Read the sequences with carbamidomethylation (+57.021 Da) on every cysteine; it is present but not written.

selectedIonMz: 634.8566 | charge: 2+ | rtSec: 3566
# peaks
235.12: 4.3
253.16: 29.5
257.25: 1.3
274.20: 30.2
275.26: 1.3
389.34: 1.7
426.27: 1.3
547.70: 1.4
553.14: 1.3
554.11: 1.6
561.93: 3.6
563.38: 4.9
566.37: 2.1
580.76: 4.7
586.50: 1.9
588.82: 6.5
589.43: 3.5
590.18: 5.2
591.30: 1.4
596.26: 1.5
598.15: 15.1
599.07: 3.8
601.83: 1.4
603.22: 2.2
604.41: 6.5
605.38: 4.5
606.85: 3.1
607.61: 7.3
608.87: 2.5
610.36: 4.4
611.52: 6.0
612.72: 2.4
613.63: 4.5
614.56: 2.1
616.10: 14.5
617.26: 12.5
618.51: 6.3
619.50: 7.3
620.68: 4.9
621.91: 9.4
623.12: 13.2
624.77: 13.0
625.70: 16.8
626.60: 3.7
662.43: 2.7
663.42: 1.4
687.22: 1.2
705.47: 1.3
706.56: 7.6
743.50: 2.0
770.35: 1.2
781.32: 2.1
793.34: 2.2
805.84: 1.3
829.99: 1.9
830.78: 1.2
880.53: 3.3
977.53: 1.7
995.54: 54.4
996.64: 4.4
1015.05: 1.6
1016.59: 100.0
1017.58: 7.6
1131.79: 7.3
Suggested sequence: HDPNVVLVDVR(+6.02) [95%]
Theoretical neutral mass: 1267.6980 Da | Mass error: +0.5 ppm | Cleavages seen: 4 of 10 | From protein: Thiosulfate:glutathione sulfurtransferase (RDL1, Q12305) | Location: 37-47 | Residues whose order the peaks leave open: P3-V5, L7-R11
Ion assignments: 607.61: y5 | 706.56: y6 | 1016.59: y9 | 1131.79: y10 | 253.16: b2 | 563.38: b5 | 662.43: b6 | 589.43: y5-H2O | 235.12: b2-H2O | 625.70: parent-H2O^2 | 663.42: b6 13C | 1017.58: y9 13C

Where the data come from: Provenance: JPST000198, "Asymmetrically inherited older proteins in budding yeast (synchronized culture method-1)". Species: Saccharomyces cerevisiae. Sample details: material: daughter cells; treatment: alpha-factor synchronization; time: one cell cycle after G1 release; fraction: fraction 6. Enzyme: trypsin. Recorded on LTQ Orbitrap. Expect fragment mass errors of up to 0.5 m/z.